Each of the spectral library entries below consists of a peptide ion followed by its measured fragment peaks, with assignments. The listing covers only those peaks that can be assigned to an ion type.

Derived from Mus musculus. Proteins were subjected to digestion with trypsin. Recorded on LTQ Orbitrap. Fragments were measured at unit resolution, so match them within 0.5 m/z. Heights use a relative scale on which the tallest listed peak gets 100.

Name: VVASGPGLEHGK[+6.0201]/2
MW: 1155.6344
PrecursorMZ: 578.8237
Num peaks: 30
171.3 4 a2
199.3 9 b2
270.2 4 b3
347.2 6 y3
357.2 2 b4
400.8 11 y8(2+)
414.1 4 b5
444.3 19 y9(2+)
458.3 2 y4-18
470.6 14 y10-18(2+)
476.3 12 y4
479.8 100 y10(2+)
529.1 19 y11(2+)
569.6 56 precursor-18(2+)
646.5 2 y6
663.4 4 b8-18
725.3 3 y7-18
743.4 34 y7
744.5 3 y7 iso1
792.3 4 b9-18
800.3 34 y8
810.4 4 b9
887.3 42 y9
888.4 2 y9 iso1
940.3 8 y10-18
947.3 10 b10
948.4 1 b10 iso1
958.3 74 y10
959.4 4 y10 iso1
1004.5 4 b11
Estimated probability: 99%